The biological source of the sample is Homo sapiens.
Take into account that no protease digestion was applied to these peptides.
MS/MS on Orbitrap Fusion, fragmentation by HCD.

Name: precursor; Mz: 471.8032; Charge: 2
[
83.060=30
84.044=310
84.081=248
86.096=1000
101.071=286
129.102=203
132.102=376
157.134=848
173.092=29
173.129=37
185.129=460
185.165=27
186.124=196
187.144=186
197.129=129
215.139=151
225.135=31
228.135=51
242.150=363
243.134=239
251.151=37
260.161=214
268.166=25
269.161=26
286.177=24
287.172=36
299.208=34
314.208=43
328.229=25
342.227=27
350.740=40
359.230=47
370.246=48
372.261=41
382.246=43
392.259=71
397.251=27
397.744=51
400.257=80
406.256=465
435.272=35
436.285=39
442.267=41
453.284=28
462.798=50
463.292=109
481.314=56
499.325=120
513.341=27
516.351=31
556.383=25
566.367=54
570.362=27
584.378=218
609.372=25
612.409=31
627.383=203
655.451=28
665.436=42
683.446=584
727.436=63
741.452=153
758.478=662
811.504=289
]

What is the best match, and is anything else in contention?
ALGKTLVQL
Assignment confidence: 99%
Other possibilities: -

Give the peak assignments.
- 132.10: y1
- 260.16: y2
- 359.23: y3
- 758.48: y7
- 436.29: y8^2
- 185.13: b2
- 242.15: b3
- 370.25: b4
- 584.38: b6
- 683.45: b7
- 342.23: b7^2
- 811.50: b8
- 406.26: b8^2
- 243.13: y2-NH3
- 741.45: y7-NH3
- 453.28: b5-H2O
- 566.37: b6-H2O
- 665.44: b7-H2O
- 397.25: b8-H2O^2
- 397.74: b8-NH3^2
- 157.13: a2
- 556.38: a6
- 655.45: a7
- 462.80: prec-H2O^2
- 463.29: prec-NH3^2
- 186.12: GK internal
- 187.14: TL-CO internal
- 197.13: TL-H2O internal
- 215.14: TL internal
- 228.14: VQ internal
- 269.16: GKT-H2O internal
- 287.17: GKT internal
- 299.21: LGK internal
- 314.21: TLV internal
- 400.26: LGKT internal
- 442.27: TLVQ internal
- 84.04: immonium Q-NH3
- 84.08: immonium K-NH3
- 86.10: immonium L/I
- 101.07: immonium Q

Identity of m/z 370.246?
Identity of m/z 370.246: b4 - the first 4 residues (ALGK), charge 1+.

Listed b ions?
b2, b3, b4, b6, b7 and b8.

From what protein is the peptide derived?
Nucleolar pre-ribosomal-associated protein 1 (URB1, O60287), residues 1152 to 1160.